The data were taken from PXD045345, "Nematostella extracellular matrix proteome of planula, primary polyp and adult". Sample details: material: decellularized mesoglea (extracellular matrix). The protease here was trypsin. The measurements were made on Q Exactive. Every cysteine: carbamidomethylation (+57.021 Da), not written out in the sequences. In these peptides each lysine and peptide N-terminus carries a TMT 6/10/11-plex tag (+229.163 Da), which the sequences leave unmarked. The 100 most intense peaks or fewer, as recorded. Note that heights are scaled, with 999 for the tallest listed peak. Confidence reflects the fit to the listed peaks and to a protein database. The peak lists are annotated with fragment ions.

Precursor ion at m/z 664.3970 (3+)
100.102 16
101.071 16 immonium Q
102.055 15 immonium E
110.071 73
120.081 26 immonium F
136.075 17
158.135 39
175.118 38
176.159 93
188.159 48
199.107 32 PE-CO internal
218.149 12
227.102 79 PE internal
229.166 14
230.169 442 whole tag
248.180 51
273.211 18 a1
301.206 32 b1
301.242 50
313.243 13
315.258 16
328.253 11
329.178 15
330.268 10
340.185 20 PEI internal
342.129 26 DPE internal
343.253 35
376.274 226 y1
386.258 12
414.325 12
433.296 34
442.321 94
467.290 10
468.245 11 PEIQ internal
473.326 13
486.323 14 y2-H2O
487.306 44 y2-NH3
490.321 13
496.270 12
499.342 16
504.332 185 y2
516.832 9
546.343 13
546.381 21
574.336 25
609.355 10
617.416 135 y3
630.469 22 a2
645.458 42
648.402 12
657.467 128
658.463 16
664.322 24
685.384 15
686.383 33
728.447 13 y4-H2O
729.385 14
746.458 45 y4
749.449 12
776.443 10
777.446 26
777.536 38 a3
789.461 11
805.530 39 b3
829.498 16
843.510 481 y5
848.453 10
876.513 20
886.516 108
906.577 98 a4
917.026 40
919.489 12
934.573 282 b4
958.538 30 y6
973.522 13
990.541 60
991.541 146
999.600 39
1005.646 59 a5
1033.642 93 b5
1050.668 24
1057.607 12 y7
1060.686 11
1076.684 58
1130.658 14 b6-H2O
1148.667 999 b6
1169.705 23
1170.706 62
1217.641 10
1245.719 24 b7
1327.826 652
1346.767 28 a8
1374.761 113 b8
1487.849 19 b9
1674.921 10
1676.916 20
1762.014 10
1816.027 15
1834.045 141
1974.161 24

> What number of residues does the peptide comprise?
11 residues long.

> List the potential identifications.
AKFEVDPEIQK
ID confidence: 99%

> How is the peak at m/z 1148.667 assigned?
At m/z 1148.667: b6, corresponding to the first 6 residues (AKFEVD), charge 1+.

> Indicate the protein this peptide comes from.
Uncharacterized protein (NEMVEDRAFT_v1g24847, A7SLT2), residues 220 to 230.

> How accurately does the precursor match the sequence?
The theoretical m/z is 664.3975, which gives an error of -0.8 ppm.